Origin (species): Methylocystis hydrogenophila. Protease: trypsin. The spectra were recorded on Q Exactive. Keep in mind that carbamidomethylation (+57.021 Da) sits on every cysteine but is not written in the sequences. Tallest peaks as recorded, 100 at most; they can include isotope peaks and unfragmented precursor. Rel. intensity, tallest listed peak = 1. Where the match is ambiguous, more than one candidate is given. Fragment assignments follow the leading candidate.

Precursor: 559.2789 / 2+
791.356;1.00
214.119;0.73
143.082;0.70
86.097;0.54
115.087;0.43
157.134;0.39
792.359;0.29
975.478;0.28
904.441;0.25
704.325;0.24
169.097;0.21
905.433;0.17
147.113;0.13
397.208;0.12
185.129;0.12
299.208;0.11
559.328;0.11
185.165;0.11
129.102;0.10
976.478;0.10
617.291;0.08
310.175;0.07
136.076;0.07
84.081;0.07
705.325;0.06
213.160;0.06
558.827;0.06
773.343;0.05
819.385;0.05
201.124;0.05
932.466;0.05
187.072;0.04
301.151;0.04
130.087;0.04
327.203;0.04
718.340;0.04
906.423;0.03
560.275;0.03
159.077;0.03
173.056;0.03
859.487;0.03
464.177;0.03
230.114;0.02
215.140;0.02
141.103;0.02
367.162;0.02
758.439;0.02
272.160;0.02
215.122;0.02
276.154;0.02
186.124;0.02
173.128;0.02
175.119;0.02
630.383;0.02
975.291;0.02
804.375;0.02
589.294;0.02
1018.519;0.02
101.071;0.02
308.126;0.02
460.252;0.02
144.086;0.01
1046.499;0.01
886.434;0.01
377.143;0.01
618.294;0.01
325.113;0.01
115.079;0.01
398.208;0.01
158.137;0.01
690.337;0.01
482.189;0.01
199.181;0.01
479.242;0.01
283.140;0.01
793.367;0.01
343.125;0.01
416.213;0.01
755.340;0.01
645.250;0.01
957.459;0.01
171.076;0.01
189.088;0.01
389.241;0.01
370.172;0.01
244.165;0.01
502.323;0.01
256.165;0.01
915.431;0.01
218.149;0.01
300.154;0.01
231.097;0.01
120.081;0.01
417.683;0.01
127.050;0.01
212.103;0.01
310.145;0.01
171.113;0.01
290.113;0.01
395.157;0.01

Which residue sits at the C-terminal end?
Lysine (K).

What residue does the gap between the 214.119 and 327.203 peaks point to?
Subtraction gives 113.084, which matches the residue mass of leucine or isoleucine (L/I) (113.084).

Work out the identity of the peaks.
84.081: imm(K-NH3); 86.097: imm(L/I); 115.087: a2; 129.102: y1-H2O; 130.087: y1-NH3; 136.076: imm(Y); 143.082: b2; 144.086: b2 13C; 147.113: y1; 157.134: int AI-CO; 158.137: int AI-CO 13C; 173.128: int IS-CO; 185.129: int AI; 186.124: a3; 201.124: int IS; 214.119: b3; 215.122: b3 13C; 256.165: int AAI; 272.160: int AIS; 290.113: int SGY-H2O; 299.208: a4; 308.126: int SGY; 310.175: y2; 327.203: b4; 395.157: int SSGY; 397.208: y3; 398.208: y3 13C; 479.242: y9-H2O++; 617.291: y5; 618.294: y5 13C; 704.325: y6; 705.325: y6 13C; 773.343: y7-H2O; 791.356: y7; 792.359: y7 13C; 793.367: y7 13C2; 886.434: y8-H2O; 904.441: y8; 957.459: y9-H2O; 975.478: y9; 976.478: y9 13C

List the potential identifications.
  AAAISSGYSYK | 99%

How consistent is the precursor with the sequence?
From the calculated m/z, 559.2798, an error of -1.7 ppm follows.

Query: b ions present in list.
b2, b3 and b4.

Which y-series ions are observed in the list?
y1, y2, y3, y5, y6, y7, y8 and y9.

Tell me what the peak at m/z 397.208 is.
What appears at m/z 397.208 is y3, namely the last 3 residues (SYK), charge 1+.